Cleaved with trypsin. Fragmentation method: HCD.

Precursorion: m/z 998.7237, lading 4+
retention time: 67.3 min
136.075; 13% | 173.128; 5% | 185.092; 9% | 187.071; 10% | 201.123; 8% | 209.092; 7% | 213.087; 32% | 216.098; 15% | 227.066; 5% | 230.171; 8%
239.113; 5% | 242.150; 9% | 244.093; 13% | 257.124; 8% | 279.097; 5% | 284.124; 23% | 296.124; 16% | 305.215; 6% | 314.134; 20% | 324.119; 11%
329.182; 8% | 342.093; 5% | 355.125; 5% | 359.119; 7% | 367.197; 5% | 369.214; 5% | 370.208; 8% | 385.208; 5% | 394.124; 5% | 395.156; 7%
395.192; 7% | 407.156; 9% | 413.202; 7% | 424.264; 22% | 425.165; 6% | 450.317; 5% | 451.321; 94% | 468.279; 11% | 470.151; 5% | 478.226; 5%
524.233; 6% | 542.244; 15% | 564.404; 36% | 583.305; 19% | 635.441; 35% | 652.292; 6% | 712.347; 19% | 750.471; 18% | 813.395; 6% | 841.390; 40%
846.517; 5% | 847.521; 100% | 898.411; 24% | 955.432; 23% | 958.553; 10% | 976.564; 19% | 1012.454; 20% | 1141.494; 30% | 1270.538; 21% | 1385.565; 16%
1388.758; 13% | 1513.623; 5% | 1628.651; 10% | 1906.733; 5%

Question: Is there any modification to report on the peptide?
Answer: Yes, a TMTpro tag on the N-terminus and a TMTpro tag on K30.

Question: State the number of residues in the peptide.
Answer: 30 residues in total.

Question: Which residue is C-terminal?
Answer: Lysine (K)

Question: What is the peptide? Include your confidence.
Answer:
* (tmtpro)-YDEEGGGEEDQDYDLSQLQQPDTVEPDAIK(tmtpro) (confidence 99%)

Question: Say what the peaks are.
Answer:
imm(Y)	136.08
internal-LS-CO	173.13
internal-PD-CO	185.09
internal-EG	187.07
internal-LS	201.12
internal-PD	213.09
internal-SQ	216.10
internal-QL	242.15
internal-DQ	244.09
internal-QQ	257.12
internal-DY	279.10
internal-PDA	284.12
internal-PDT-H2O	296.12
cleaved tag	305.22
internal-PDT	314.13
internal-LSQ	329.18
internal-DQD	359.12
internal-QLQ	370.21
internal-DYD	394.12
internal-QDY	407.16
internal-PDTV	413.20
y5^2	424.26
y1	451.32
b1	468.28
internal-PDTVE	542.24
y2	564.40
b2	583.31
y3	635.44
b3	712.35
y4	750.47
a4	813.40
b4	841.39
y5	847.52
b5	898.41
b6	955.43
y6-H2O	958.55
y6	976.56
b7	1012.45
b8	1141.49
b9	1270.54
b10	1385.57
y10	1388.76
b11	1513.62
b12	1628.65
b14	1906.73